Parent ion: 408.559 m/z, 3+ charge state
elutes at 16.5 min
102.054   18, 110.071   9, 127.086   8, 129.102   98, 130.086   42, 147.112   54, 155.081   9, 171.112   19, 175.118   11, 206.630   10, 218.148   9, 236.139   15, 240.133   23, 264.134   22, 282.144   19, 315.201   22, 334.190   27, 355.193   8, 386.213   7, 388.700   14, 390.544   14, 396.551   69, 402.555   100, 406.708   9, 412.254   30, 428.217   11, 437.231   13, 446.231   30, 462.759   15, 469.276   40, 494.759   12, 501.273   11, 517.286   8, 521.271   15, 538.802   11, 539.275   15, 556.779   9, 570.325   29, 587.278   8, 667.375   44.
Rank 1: [Acetyl]-EKEKPTGPPAK (confidence 99%)
Formula: C54H90N14O18; Intensity explained: 71%; Bonds covered: 8 of 10; Protein match: Allograft inflammatory factor 1 (AIF1, P55008); Location: 130-140; Precursor neutral mass: 1222.655 Da; Residues whose order the peaks leave open: E1-K2, E3-K4
Peak assignments:
102.054   18 = immonium E, 110.071   9 = unassigned, 127.086   8 = GP-CO internal, 129.102   98 = y1-H2O, 130.086   42 = y1-NH3, 147.112   54 = y1, 155.081   9 = GP internal, 171.112   19 = unassigned, 175.118   11 = unassigned, 206.630   10 = y4^2+, 218.148   9 = y2, 236.139   15 = unassigned, 240.133   23 = unassigned, 264.134   22 = unassigned, 282.144   19 = b2-H2O, 315.201   22 = y3, 334.190   27 = y7^2+, 355.193   8 = EKP internal, 386.213   7 = unassigned, 388.700   14 = unassigned, 390.544   14 = unassigned, 396.551   69 = unassigned, 402.555   100 = precursor-H2O^3+, 406.708   9 = b7^2+, 412.254   30 = y4, 428.217   11 = unassigned, 437.231   13 = unassigned, 446.231   30 = b8-H2O^2+, 462.759   15 = y9^2+, 469.276   40 = y5, 494.759   12 = b9-H2O^2+, 501.273   11 = unassigned, 517.286   8 = unassigned, 521.271   15 = PTGPPA internal, 538.802   11 = unassigned, 539.275   15 = b10^2+, 556.779   9 = unassigned, 570.325   29 = y6, 587.278   8 = unassigned, 667.375   44 = y7.

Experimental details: Sample source (organism): Homo sapiens. The protease used was trypsin. Fragmentation used: HCD.